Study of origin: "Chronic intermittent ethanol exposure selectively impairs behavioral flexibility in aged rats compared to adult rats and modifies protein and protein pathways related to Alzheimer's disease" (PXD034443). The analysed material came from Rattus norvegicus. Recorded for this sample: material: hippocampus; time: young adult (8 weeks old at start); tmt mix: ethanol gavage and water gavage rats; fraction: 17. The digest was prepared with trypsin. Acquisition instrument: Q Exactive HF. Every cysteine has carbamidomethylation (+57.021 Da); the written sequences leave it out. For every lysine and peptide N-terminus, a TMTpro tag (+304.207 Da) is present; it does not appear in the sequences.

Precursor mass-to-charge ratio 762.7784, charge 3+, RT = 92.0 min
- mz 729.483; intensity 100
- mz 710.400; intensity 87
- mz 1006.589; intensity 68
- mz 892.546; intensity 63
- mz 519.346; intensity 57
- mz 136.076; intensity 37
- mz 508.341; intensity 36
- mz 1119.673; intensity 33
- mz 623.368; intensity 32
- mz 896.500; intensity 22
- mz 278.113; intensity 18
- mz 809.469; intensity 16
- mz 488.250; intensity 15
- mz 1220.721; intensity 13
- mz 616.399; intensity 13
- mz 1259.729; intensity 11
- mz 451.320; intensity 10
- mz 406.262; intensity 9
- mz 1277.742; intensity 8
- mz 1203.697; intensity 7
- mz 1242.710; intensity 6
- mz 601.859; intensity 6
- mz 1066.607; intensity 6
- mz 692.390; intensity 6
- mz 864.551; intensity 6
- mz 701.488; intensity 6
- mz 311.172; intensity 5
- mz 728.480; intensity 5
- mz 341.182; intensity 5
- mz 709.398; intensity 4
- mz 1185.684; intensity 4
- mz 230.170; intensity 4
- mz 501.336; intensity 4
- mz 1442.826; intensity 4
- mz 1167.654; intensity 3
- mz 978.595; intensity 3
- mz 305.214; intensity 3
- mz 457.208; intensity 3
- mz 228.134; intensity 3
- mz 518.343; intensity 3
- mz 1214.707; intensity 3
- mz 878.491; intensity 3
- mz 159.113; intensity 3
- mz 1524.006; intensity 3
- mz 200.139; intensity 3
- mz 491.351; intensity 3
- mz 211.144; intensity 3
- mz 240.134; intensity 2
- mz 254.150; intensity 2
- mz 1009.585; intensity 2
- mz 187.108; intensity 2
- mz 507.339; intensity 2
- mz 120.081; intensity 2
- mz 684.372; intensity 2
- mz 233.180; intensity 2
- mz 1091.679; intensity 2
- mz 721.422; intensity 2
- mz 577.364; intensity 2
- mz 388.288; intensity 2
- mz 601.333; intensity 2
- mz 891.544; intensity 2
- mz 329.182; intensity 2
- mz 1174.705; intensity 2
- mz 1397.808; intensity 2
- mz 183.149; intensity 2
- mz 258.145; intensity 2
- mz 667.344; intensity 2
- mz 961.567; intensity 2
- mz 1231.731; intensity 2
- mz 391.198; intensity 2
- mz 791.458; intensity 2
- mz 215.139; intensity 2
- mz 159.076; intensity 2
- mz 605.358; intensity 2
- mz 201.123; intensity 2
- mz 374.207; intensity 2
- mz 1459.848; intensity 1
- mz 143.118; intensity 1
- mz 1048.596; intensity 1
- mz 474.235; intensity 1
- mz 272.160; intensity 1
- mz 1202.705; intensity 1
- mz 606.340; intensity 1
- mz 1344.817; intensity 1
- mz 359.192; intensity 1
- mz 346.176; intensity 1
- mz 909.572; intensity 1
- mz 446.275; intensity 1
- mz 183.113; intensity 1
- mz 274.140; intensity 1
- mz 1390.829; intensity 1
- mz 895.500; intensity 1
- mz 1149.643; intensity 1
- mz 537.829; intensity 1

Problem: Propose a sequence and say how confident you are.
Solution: {"TIPLYNLTGLSVSN[Deamidated]GK": "99%"}

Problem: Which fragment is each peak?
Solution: 136.076 -> imm. Y | 159.076 -> int TG | 159.113 -> int SV-28 | 183.113 -> int LS-18 | 183.149 -> int IP-28 | 187.108 -> int SV | 200.139 -> int NL-28 | 201.123 -> int LS | 211.144 -> int IP | 215.139 -> int LT | 228.134 -> int NL | 240.134 -> int GLS-18 | 254.150 -> int LTG-18 | 258.145 -> int GLS | 272.160 -> int LTG | 274.140 -> int SVS | 278.113 -> int YN | 305.214 -> cleaved tag | 311.172 -> int NLT-18 | 329.182 -> int NLT | 359.192 -> int TGLS | 374.207 -> int PLY | 391.198 -> int LYN | 406.262 -> b1 | 451.320 -> y1 | 488.250 -> int PLYN | 491.351 -> a2 | 501.336 -> b2-18 | 508.341 -> y2 | 519.346 -> b2 | 601.333 -> int PLYNL | 605.358 -> y3-18 | 606.340 -> y3-17 | 616.399 -> b3 | 623.368 -> y3 | 692.390 -> y4-18 | 701.488 -> a4 | 710.400 -> y4 | 729.483 -> b4 | 791.458 -> y5-18 | 809.469 -> y5 | 864.551 -> a5 | 878.491 -> y6-18 | 892.546 -> b5 | 896.500 -> y6 | 978.595 -> a6 | 1006.589 -> b6 | 1009.585 -> y7 | 1048.596 -> y8-18 | 1066.607 -> y8 | 1091.679 -> a7 | 1119.673 -> b7 | 1149.643 -> y9-18 | 1167.654 -> y9 | 1202.705 -> b8-18 | 1203.697 -> b8-17 | 1220.721 -> b8 | 1259.729 -> b9-18 | 1277.742 -> b9 | 1390.829 -> b10 | 1459.848 -> b11-18

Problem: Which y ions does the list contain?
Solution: y1, y2, y3, y4, y5, y6, y7, y8 and y9.